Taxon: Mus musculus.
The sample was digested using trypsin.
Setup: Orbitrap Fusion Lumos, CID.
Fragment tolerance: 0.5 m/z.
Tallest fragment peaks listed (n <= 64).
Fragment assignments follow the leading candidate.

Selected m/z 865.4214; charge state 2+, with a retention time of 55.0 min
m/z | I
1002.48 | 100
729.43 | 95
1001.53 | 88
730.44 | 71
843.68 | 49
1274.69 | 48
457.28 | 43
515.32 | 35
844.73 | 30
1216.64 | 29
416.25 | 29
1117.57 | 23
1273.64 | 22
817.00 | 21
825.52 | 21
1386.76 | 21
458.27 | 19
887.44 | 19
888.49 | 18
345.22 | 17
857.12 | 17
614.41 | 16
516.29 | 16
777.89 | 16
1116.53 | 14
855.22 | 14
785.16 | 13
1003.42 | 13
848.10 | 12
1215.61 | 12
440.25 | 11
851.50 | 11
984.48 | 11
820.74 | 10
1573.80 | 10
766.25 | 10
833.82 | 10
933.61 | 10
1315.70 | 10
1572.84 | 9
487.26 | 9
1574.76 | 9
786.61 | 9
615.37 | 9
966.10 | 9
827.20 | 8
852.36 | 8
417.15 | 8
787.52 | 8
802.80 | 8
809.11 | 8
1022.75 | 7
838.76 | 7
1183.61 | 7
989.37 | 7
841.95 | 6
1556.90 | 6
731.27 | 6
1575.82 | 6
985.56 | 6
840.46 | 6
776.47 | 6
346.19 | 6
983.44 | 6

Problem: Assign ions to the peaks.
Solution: 457.28 -> y4; 1001.53 -> y9; 1116.53 -> y10; 1215.61 -> y11; 345.22 -> b1; 416.25 -> b2; 515.32 -> b3; 614.41 -> b4; 729.43 -> b5; 786.61 -> b6; 887.44 -> b7; 1273.64 -> b10; 440.25 -> y4-NH3; 983.44 -> y9-H2O; 487.26 -> a3; 984.48 -> b8 or y9-NH3; 417.15 -> b2 13C; 516.29 -> b3 13C; 615.37 -> b4 13C

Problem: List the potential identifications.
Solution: [+229.1629]-DAVVDGTPC[+57.0215]EPGQR
Confidence in the match: 0.99

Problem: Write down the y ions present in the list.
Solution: y4, y9, y10 and y11.